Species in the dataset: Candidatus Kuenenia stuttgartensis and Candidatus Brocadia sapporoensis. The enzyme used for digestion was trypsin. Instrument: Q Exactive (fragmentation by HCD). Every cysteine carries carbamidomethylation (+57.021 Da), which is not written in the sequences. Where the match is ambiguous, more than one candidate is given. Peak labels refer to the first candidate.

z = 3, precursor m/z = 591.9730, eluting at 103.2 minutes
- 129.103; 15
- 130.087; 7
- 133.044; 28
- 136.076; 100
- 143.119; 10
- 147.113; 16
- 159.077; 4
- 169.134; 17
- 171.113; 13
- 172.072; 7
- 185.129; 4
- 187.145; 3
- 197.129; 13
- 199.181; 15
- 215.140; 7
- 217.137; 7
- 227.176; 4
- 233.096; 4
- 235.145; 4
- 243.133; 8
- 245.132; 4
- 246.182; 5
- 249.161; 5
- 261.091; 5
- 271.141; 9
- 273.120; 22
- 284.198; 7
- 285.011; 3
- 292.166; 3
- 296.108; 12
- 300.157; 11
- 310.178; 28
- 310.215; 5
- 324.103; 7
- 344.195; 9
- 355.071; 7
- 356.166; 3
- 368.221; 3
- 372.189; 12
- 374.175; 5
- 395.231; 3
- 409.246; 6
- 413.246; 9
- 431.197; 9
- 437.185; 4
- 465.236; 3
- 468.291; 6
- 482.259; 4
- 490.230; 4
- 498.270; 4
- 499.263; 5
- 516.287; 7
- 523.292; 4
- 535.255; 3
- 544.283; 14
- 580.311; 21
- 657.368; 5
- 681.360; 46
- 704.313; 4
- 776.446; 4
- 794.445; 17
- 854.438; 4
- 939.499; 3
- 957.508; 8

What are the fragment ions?
129.10	y1-H2O
130.09	y1-NH3
133.04	immonium C(cam)
136.08	immonium Y
143.12	a2
147.11	y1
159.08	int TG
171.11	b2
172.07	int GN
187.15	int LT-CO
197.13	int LT-H2O
215.14	int LT
217.14	int MI-CO
233.10	int EM-CO
243.13	int LE
245.13	int MI
261.09	int EM
271.14	int GNV
273.12	int TGN
284.20	b3
292.17	y2-H2O
296.11	int CY-CO
300.16	int GLE
310.18	y2
324.10	int CY
356.17	int LEM-H2O
372.19	int TGNV
374.18	int LEM
395.23	b4-H2O
409.25	y3
413.25	b4
431.20	int GLEM
437.19	int ICY
516.29	a5
523.29	y4
544.28	b5
580.31	y5
657.37	b6
681.36	y6
794.45	y7
939.50	y8-H2O
957.51	y8

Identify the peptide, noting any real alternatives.
1. LGLEMICYLTGNVYK: secure, 99%